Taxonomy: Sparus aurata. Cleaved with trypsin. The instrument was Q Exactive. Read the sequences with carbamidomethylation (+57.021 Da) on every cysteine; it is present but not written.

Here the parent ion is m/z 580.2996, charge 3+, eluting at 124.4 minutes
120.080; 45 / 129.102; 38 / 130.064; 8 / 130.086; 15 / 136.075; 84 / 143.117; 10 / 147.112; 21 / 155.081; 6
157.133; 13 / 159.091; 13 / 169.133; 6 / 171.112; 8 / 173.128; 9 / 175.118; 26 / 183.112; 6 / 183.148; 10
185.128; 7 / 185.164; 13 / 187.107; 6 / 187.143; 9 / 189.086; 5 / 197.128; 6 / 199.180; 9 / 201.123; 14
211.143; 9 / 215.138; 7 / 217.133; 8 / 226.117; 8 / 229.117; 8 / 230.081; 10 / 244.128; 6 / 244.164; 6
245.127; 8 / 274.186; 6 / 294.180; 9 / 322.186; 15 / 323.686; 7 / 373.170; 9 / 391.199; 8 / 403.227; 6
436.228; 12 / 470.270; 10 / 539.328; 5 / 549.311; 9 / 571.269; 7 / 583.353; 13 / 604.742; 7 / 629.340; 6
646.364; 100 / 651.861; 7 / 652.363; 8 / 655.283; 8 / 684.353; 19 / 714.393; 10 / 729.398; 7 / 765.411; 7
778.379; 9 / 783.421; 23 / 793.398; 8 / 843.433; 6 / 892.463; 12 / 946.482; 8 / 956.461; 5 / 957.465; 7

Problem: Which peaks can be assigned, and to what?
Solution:
* 175.118 = y1+ +R
* 436.228 = y3+ +FN
* 549.311 = y4+ +L
* 646.364 = y5+ +P
* 323.686 = y5++
* 793.398 = y6+ +M(ox)
* 956.461 = y7+ +Y
* 244.128 = b2+ +DK
* 373.170 = b3+ +E
* 571.269 = b5+ +PT
* 684.353 = b6+ +I
* 783.421 = b7+ +V
* 946.482 = b8+ +Y
* 629.340 = y5-NH3+
* 729.398 = y6-CH4SO+
* 892.463 = y7-CH4SO+
* 226.117 = b2-H2O+
* 765.411 = b7-H2O+
* 183.148 = int PL-CO
* 187.143 = int TI-CO
* 197.128 = int TI-H2O
* 211.143 = int PL
* 215.138 = int TI
* 120.080 = Imm-F
* 136.075 = Imm-Y

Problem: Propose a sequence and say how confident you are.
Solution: DKEPTIVYM(ox)PLFNR
Match confidence: 0.98
Not ruled out: none found

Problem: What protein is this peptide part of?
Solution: Cytosolic phospholipase A2 gamma-like (LOC115595921, A0A671V3E2), residues 530 to 543; it is shared, with other genes numbering 2.

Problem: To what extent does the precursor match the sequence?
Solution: That is an error of +0.6 ppm, since the calculated m/z is 580.2993.

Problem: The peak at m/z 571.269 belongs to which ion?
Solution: m/z 571.269 corresponds to b5+, i.e. the first 5 residues (DKEPT), charge 1+.